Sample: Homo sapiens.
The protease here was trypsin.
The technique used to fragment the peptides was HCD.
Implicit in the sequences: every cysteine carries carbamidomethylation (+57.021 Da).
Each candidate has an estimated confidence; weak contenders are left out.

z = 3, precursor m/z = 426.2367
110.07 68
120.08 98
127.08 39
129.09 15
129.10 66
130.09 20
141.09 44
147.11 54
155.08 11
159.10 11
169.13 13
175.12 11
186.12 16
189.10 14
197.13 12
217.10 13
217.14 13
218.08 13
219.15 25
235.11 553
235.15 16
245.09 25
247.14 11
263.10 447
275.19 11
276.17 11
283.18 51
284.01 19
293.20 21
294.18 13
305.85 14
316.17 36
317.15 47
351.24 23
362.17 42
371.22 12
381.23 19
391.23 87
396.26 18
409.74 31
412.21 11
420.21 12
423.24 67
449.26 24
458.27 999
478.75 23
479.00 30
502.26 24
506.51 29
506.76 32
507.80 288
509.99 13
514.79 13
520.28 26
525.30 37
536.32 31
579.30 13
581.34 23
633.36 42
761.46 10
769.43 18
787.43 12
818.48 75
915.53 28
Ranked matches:
#1 N[Deamidated]FVPGKIEPFK (confident)
Modified residues: deamidation on N1 | Elemental formula: C62H93N13O16 | Theoretical neutral mass: 1275.6863 Da | Mass error: +1.5 ppm | Intensity explained: 81% | Bonds covered: 10 of 10 | Precursor neutral mass: 1275.688 Da
Peak labels: 120.08 = F immonium | 129.10 = y1-H2O | 130.09 = y1-NH3 | 147.11 = y1 | 155.08 = internal PG | 169.13 = internal VP-CO | 186.12 = internal GK | 197.13 = internal VP | 219.15 = internal FV-CO | 235.11 = a2 | 245.09 = b2-H2O | 247.14 = internal FV | 263.10 = b2 | 283.18 = internal PGK | 294.18 = y2 | 305.85 = y8^3 | 362.17 = b3 | 381.23 = y6^2 | 391.23 = y3 | 396.26 = internal PGKI | 409.74 = y7^2 | 449.26 = y8-H2O^2 | 458.27 = y8^2 | 502.26 = y4-H2O | 507.80 = y9^2 | 520.28 = y4 | 525.30 = internal PGKIE | 581.34 = y10^2 | 633.36 = y5 | 761.46 = y6 | 818.48 = y7 | 915.53 = y8